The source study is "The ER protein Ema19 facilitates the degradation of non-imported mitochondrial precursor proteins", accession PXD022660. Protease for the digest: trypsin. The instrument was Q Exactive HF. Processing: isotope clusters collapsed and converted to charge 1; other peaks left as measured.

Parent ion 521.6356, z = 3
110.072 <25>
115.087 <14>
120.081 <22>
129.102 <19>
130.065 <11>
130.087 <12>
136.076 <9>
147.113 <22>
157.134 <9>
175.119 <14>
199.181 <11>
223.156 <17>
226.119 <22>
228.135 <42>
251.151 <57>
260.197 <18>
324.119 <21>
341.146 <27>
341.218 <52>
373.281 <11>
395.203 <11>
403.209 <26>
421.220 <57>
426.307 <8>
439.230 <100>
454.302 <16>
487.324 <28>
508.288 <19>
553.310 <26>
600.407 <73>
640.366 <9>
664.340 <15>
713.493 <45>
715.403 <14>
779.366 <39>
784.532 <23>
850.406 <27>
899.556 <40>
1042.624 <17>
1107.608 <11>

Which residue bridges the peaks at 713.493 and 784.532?
gap=71.039; residue=alanine (A); residue mass=71.037

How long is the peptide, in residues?
The peptide is 14 residues long.

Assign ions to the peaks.
| m/z | ion |
|---|---|
| 439.230 | b4 |
| 600.407 | y5 |
| 251.151 | b2 |
| 421.220 | b4-H2O |
| 341.218 | internal-LLN |
| 713.493 | y6 |
| 228.135 | internal-LN |
| 899.556 | y8 |
| 779.366 | b7 |
| 487.324 | y4 |
| 850.406 | b8 |
| 341.146 | internal-PQD |
| 110.072 | imm(H) |
| 784.532 | y7 |
| 226.119 | internal-PQ |
| 147.113 | y1 |
| 129.102 | y1-H2O |
| 260.197 | y2 |
| 223.156 | a2 |
| 454.302 | internal-LLNL |
| 664.340 | b6 |
| 130.087 | y1-NH3 |
| 373.281 | y3 |

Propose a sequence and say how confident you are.
HLSTPQDALLNLIK
Match probability: 0.99